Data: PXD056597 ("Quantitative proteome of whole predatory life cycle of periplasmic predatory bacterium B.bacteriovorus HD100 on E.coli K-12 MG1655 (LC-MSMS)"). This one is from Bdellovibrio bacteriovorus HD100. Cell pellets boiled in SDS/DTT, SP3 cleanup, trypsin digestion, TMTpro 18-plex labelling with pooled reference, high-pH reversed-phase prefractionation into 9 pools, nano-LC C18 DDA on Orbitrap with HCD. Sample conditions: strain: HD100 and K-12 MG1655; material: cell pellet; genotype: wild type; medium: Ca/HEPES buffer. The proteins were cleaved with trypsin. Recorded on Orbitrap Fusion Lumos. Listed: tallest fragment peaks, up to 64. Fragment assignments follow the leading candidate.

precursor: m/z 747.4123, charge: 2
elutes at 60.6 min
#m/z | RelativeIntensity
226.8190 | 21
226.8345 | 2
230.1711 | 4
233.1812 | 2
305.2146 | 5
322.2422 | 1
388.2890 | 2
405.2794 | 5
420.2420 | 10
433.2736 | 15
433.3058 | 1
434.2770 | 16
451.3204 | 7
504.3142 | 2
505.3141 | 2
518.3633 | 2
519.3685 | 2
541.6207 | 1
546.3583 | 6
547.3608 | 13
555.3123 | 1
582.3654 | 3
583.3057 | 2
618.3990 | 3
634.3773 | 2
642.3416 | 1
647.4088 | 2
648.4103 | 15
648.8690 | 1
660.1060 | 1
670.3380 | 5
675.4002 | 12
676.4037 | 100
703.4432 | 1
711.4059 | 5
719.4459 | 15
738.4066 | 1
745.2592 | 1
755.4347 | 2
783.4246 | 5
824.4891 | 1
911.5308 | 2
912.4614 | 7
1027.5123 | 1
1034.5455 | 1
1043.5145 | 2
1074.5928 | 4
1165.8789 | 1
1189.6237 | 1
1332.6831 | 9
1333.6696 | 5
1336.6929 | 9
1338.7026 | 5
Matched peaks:
305.2146,intact tag
420.2420,b1
451.3204,y1
555.3123,a2
582.3654,y2
583.3057,b2
642.3416,a3
670.3380,b3
711.4059,y3
738.4066,prec-H2O^2
783.4246,b4
824.4891,y4
911.5308,y5
912.4614,b5
1043.5145,b6
1074.5928,y6
Suggested sequence: [TMTpro]-DYSIEMK[TMTpro]
How sure: firm
Formula: C54[13C]14H110N10[15N]4O20S | Calculated mass: 1492.8093 Da | Precursor error: +0.5 ppm | Share of listed intensity explained: 18% | Bond coverage: 6 of 6 | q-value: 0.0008 | Protein's organism: Bdellovibrio bacteriovorus | Residues whose order the peaks leave open: none